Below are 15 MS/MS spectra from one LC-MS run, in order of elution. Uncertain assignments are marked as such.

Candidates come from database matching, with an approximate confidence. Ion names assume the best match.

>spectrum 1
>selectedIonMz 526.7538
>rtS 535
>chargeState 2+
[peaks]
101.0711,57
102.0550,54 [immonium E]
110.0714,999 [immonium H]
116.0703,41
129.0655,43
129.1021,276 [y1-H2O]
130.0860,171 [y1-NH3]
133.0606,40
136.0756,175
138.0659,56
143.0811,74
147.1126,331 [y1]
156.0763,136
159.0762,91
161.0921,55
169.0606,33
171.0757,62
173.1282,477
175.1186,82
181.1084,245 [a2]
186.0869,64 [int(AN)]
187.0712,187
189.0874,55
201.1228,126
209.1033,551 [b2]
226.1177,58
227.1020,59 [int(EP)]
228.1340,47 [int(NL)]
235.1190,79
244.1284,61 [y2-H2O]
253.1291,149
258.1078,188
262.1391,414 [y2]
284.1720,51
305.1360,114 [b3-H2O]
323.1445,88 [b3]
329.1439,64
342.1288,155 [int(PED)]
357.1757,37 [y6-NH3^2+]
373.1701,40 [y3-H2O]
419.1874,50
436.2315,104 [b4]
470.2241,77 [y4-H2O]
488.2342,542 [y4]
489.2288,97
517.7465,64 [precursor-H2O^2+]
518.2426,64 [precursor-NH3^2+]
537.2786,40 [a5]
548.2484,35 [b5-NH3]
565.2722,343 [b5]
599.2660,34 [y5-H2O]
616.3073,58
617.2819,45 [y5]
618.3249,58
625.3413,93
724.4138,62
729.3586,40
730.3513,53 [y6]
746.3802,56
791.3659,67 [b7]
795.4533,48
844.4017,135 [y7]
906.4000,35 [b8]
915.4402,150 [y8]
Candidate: HANLEPEDK (confidence 99%)
Measured neutral mass: 1051.493 Da

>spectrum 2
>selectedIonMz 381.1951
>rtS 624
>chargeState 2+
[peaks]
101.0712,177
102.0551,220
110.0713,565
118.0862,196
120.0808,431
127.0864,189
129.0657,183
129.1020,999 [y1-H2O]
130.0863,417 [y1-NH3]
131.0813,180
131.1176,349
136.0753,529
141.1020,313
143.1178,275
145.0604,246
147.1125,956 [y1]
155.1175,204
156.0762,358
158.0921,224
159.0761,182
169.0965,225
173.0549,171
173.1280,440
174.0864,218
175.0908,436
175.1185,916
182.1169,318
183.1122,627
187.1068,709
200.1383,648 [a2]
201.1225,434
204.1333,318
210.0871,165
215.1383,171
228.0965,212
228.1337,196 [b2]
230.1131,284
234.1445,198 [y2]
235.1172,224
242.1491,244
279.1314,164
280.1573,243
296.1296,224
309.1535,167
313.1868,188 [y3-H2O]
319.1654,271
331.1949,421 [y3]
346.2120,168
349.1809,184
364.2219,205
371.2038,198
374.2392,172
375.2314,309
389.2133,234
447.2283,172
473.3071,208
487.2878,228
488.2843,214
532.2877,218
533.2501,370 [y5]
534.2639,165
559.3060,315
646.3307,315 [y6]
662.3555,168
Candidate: NISDPSK picked at isotope +1 (confidence 80%); or something else (confidence 20%)
Measured neutral mass: 760.376 Da (M+1 peak)

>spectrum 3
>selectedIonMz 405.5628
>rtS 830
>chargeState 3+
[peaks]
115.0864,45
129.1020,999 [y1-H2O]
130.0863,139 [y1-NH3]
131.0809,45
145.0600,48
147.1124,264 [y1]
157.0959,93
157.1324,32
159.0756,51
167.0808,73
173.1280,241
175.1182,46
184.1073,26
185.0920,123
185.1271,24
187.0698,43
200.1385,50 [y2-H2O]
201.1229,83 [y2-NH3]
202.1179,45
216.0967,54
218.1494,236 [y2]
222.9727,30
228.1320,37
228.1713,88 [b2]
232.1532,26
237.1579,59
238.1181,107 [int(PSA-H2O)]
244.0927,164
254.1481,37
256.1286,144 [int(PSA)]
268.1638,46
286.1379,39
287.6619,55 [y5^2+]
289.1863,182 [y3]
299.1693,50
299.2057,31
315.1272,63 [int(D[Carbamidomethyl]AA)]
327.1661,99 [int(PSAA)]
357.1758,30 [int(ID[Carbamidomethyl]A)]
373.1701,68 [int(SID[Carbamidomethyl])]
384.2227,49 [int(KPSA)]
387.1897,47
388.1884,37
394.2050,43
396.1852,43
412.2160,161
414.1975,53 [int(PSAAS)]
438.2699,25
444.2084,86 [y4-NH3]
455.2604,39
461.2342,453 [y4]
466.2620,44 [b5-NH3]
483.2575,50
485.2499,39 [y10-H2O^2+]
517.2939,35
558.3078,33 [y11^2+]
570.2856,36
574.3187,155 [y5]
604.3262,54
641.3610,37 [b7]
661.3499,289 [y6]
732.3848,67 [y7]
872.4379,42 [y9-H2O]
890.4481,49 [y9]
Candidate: VKPSAASID[Carbamidomethyl]AAK (confidence 90%)
Measured neutral mass: 1213.667 Da

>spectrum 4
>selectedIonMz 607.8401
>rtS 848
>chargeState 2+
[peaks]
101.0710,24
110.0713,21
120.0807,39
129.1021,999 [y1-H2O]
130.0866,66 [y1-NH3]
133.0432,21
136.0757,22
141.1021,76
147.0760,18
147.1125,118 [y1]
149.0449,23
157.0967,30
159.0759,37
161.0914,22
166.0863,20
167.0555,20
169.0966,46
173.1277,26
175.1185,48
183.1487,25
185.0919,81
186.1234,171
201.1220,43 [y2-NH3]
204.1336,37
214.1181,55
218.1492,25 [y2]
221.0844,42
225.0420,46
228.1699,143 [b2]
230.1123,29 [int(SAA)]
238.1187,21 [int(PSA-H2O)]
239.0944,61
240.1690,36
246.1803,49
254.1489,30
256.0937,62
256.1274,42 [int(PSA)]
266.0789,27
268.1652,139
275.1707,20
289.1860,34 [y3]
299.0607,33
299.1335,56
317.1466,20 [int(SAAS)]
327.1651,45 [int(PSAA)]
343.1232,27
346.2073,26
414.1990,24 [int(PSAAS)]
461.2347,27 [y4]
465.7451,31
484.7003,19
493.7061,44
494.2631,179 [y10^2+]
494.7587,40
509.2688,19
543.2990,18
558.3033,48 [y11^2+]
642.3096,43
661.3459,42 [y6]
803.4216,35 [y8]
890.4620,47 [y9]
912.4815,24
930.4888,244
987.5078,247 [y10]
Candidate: VKPSAASID[Carbamidomethyl]AAK (confidence 70%); or something else (confidence 30%)
Measured neutral mass: 1213.666 Da

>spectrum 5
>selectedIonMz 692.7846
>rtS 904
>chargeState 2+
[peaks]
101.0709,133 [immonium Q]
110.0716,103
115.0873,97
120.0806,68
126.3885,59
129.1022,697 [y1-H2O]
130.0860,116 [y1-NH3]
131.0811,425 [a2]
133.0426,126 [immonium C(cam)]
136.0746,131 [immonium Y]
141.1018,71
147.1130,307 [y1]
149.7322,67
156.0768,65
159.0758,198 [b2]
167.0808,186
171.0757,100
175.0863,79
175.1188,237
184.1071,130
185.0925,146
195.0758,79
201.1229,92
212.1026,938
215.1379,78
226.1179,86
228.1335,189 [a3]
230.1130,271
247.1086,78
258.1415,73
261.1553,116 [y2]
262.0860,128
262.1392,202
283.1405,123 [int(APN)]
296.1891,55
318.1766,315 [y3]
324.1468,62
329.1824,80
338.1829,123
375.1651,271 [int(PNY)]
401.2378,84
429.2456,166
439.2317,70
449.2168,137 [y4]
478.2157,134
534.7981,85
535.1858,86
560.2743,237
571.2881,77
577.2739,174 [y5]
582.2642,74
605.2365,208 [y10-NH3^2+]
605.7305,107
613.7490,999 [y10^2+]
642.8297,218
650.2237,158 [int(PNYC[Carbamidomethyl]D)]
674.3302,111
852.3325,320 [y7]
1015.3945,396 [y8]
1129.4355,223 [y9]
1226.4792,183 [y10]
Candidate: SAPNYC[Carbamidomethyl]DQMGNK (confidence 99%)
Measured neutral mass: 1383.555 Da

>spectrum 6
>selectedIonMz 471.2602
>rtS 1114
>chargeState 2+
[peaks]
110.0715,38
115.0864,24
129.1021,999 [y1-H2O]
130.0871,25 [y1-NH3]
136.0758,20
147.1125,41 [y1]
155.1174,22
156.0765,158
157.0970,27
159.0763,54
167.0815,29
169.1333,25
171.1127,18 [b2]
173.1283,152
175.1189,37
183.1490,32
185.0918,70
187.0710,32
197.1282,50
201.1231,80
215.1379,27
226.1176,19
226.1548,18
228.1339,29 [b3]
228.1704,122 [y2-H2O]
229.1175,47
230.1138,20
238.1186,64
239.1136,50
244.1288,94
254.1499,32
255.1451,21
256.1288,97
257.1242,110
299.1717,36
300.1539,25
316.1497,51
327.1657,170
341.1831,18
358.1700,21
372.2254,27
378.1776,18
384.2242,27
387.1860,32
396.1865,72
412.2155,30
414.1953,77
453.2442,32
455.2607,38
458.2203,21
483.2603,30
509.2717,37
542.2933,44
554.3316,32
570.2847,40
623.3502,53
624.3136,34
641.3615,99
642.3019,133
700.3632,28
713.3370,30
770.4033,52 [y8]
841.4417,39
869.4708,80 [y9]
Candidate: AVGDPSPAVK picked at isotope +1 (confidence 60%); or something else (confidence 40%)
Measured neutral mass: 940.506 Da (M+1 peak)

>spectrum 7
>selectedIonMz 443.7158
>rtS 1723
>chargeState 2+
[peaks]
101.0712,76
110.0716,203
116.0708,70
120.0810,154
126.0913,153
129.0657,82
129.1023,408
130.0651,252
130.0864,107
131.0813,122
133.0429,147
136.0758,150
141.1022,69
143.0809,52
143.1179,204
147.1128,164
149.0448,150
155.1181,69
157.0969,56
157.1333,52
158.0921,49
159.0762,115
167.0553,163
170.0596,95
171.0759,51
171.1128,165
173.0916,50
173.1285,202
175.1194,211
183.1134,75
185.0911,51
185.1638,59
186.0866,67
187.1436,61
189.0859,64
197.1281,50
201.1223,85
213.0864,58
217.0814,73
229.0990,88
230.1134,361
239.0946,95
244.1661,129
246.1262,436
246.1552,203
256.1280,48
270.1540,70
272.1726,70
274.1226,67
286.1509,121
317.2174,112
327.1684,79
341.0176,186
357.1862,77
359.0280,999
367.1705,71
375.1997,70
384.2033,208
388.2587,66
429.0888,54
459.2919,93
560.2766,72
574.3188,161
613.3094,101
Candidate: not identified
Measured neutral mass: 885.417 Da

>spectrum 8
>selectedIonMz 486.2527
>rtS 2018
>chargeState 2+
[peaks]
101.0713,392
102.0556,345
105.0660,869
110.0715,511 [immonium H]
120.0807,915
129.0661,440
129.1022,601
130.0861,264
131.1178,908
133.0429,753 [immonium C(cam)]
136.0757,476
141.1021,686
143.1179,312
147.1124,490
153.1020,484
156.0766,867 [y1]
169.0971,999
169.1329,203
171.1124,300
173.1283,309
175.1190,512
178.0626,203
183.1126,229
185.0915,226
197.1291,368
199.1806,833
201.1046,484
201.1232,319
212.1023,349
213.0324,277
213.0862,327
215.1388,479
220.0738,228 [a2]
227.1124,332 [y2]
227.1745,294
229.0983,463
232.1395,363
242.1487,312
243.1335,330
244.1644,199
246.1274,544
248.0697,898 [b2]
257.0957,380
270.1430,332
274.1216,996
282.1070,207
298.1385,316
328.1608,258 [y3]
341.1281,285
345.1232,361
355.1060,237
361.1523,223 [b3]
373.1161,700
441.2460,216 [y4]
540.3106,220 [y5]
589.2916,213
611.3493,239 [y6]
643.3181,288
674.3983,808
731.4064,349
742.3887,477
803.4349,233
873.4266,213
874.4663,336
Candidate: SC[Carbamidomethyl]LAVLTAH (confidence 90%)
Measured neutral mass: 970.491 Da

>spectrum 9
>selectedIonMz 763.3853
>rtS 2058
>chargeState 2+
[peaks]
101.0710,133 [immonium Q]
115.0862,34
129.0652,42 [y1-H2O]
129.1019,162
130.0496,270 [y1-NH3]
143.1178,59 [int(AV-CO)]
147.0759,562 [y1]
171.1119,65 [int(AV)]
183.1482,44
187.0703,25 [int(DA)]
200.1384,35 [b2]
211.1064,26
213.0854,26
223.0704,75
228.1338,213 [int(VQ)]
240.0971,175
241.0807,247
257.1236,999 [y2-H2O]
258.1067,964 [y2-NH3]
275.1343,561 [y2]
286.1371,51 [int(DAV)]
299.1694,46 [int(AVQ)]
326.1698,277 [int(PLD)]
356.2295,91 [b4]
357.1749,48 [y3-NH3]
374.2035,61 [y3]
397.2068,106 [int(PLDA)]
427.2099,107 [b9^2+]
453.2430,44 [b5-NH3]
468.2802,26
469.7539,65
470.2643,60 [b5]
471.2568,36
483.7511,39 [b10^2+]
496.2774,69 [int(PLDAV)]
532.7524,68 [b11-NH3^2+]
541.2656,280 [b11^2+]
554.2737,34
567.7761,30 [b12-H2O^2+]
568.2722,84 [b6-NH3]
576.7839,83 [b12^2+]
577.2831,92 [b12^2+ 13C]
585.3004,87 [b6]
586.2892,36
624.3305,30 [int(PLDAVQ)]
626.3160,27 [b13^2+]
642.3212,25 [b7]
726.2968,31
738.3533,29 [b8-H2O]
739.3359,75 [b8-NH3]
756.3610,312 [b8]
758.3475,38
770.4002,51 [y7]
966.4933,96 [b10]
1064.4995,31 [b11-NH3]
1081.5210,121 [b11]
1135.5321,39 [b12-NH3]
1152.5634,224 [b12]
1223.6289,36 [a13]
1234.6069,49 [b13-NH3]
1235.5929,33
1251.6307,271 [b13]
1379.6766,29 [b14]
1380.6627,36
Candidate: KAGVNN[Deamidated]GNPLDAVQQ (confidence 85%); or KAGVN[Deamidated]NGNPLDAVQQ (confidence 15%)
Localization is not certain.
Measured neutral mass: 1524.756 Da

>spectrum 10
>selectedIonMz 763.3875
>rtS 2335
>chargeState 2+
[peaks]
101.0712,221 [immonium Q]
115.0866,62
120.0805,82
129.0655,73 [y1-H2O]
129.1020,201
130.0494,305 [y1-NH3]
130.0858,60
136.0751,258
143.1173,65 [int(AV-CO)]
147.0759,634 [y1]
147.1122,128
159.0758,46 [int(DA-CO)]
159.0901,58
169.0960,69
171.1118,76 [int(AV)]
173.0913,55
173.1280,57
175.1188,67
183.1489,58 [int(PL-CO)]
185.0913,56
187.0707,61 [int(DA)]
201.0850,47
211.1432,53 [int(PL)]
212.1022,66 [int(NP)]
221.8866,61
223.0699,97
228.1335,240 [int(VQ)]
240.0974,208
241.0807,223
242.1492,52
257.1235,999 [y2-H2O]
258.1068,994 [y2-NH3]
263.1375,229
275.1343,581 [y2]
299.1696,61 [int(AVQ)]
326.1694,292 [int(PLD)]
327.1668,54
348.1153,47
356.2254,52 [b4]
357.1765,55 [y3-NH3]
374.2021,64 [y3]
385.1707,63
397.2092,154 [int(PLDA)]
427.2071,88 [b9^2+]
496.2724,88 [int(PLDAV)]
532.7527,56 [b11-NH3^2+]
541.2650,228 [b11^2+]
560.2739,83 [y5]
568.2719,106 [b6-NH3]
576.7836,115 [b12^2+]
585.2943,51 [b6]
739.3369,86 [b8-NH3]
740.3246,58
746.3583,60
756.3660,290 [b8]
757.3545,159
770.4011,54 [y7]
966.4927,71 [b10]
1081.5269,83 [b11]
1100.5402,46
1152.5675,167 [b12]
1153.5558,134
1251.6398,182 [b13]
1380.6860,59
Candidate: KAGVNN[Deamidated]GNPLDAVQQ (confidence 85%); or KAGVN[Deamidated]NGNPLDAVQQ (confidence 10%)
Localization is not certain.
Measured neutral mass: 1524.760 Da

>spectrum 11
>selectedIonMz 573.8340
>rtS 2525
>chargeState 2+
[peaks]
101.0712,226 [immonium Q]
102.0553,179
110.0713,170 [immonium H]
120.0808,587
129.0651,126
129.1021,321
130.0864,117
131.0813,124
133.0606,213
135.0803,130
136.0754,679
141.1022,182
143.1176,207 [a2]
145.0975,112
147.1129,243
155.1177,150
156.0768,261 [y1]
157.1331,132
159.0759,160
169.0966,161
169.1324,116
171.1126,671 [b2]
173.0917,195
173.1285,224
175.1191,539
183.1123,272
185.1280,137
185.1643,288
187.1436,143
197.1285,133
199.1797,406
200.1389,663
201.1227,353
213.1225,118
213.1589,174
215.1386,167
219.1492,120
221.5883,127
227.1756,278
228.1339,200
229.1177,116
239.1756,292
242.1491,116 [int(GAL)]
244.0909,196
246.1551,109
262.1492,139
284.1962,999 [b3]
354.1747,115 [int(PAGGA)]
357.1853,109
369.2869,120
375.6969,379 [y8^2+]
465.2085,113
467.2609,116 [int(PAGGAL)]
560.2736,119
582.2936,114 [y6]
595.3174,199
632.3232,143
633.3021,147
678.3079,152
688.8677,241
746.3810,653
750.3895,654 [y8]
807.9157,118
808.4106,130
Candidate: VALLPAGGALQH (confidence 50%); or something else (confidence 50%)
Measured neutral mass: 1145.653 Da

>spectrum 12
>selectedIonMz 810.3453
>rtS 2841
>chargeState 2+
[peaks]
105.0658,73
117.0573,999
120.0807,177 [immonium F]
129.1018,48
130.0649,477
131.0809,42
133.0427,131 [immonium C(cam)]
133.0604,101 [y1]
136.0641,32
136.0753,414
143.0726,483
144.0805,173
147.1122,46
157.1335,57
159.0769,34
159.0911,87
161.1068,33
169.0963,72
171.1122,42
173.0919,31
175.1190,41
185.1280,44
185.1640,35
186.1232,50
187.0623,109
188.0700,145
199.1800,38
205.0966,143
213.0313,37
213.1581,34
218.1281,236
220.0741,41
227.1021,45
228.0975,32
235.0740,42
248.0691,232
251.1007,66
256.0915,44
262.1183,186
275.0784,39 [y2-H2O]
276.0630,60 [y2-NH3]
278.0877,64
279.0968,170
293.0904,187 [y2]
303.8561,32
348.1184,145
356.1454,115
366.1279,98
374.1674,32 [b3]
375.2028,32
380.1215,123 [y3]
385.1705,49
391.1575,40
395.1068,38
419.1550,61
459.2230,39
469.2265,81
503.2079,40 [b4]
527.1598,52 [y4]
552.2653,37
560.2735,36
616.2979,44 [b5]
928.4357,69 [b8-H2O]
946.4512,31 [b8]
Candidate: FPEELTQTFM[Oxidation]SC[Carbamidomethyl]N (confidence 90%)
Measured neutral mass: 1618.676 Da

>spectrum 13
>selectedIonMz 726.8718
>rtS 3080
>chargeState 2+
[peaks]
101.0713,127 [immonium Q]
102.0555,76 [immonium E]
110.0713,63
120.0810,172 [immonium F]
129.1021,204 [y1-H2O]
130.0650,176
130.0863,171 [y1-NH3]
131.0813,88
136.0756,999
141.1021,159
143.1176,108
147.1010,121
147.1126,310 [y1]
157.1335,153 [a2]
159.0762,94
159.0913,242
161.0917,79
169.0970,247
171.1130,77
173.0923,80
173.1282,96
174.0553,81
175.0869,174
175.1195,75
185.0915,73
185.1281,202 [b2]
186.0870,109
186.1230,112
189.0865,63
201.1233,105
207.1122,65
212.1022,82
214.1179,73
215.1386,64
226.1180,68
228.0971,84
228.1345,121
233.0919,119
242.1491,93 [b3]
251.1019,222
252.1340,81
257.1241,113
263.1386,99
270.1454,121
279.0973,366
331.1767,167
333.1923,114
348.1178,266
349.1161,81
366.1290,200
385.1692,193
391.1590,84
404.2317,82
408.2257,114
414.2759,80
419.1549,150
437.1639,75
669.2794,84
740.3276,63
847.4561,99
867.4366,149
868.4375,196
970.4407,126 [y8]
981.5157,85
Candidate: LAGQLGVEFFDEK (confidence 55%); or something else (confidence 45%)
Measured neutral mass: 1451.729 Da

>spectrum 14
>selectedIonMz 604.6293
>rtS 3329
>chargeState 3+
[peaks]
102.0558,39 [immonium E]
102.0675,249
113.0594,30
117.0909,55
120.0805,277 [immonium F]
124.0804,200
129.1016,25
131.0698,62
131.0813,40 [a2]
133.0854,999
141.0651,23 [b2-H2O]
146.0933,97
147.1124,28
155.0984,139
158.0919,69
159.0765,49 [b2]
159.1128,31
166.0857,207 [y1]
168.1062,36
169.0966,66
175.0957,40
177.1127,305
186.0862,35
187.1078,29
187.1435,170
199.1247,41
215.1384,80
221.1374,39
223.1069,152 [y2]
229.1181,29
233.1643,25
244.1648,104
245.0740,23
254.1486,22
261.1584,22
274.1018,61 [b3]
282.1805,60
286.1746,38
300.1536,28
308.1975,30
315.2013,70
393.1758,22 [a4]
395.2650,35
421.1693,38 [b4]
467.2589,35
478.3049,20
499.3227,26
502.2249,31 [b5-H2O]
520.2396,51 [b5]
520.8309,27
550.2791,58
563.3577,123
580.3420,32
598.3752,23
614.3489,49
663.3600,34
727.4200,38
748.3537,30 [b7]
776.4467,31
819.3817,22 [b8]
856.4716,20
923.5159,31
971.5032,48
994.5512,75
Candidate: SADFVVEAIGDDVGTLGF (confidence 90%)
Measured neutral mass: 1810.866 Da

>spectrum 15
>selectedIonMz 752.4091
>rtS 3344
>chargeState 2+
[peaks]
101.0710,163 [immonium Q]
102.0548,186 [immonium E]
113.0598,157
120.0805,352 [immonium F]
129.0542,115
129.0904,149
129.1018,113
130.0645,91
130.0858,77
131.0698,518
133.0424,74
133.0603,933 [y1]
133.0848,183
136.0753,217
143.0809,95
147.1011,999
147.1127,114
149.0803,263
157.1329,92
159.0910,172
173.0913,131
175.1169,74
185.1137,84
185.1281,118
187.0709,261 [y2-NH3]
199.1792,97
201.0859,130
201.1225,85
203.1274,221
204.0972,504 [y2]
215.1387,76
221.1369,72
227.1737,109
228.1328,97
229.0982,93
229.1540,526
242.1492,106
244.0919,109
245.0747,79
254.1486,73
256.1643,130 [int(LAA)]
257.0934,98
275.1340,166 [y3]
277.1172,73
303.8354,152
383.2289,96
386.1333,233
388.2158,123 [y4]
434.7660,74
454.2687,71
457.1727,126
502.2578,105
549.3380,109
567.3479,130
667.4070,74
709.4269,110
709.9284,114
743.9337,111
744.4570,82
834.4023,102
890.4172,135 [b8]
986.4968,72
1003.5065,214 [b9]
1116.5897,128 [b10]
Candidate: VDQGTLFELILAAN (confidence 90%)
Measured neutral mass: 1502.804 Da

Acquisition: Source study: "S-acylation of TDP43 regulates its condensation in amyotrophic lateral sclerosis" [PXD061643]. organism=Homo sapiens. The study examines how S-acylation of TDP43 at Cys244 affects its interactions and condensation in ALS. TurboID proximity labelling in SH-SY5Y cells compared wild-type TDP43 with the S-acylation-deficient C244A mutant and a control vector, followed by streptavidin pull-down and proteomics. Experimental condition: strain: SH-SY5Y; material: cells; genotype: TurboID-TDP43 C244A mutant; extract: streptavidin pull-down. Cleavage enzyme: trypsin. Which instrument and fragmentation? Q Exactive and HCD.